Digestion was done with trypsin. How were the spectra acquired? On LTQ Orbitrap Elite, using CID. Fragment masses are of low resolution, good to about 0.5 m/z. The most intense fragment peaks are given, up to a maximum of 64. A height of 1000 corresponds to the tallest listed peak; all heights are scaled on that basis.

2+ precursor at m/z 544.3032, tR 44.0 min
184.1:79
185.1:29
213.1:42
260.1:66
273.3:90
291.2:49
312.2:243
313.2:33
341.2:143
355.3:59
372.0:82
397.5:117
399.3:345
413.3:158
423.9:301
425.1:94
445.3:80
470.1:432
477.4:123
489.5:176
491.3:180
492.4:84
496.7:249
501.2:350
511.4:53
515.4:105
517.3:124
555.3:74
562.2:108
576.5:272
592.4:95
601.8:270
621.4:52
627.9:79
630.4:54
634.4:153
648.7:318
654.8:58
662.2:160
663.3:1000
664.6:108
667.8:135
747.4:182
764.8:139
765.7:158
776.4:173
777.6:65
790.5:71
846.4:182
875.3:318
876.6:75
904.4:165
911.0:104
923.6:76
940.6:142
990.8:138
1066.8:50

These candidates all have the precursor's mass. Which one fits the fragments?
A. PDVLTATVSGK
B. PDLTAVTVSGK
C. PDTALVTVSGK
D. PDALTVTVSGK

The answer is PDVLTATVSGK, option A.

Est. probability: 99%
Fragment annotation:
291.2,y3+
491.3,y5+
562.2,y6+
663.3,y7+
776.4,y8+
213.1,b2+
312.2,b3+
425.1,b4+
777.6,y8+ iso1